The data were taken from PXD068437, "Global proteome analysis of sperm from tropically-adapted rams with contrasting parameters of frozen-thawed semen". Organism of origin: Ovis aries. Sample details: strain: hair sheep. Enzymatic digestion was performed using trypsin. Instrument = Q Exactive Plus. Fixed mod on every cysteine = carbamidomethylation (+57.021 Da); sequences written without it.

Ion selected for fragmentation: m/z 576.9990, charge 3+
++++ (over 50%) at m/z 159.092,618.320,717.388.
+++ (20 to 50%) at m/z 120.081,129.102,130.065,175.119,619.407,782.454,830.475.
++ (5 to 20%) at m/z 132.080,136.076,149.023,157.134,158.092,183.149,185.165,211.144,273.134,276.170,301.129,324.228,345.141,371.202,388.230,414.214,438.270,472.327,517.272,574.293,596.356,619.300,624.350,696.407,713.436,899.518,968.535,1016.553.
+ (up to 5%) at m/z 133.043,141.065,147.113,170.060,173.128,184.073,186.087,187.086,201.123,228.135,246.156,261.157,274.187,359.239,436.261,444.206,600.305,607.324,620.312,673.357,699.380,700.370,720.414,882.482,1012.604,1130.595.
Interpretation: FKPLLNWLVTENVR (99%)
PTMs: none; Molecular formula: C82H129N21O20; Monoisotopic mass: 1727.9723 Da; Mass error: +1.7 ppm; Bonds covered: 10 of 13; Precursor neutral mass: 1727.975 Da; Termini: one end was not made by the enzyme; Order not shown by the fragments: F1-K2, P3-L5
Explained peaks: 175.12 is y1, 274.19 is y2, 388.23 is y3, 517.27 is y4, 618.32 is y5, 717.39 is y6, 830.48 is y7, 1016.55 is y8, 1130.60 is y9, 276.17 is b2, 713.44 is b6, 899.52 is b7, 1012.60 is b8, 158.09 is y1-NH3, 371.20 is y3-NH3, 600.31 is y5-H2O, 699.38 is y6-H2O, 700.37 is y6-NH3, 782.45 is y13-H2O^2+, 696.41 is b6-NH3, 882.48 is b7-NH3, 173.13 is internal-VT-CO, 183.15 is internal-PL-CO, 201.12 is internal-VT, 211.14 is internal-PL, 228.14 is internal-LN, 273.13 is internal-NW-CO, 301.13 is internal-NW, 324.23 is internal-PLL, 345.14 is internal-TEN, 414.21 is internal-LNW, 438.27 is internal-PLLN, 444.21 is internal-VTEN, 624.35 is internal-PLLNW, 120.08 is imm(F), 159.09 is imm(W)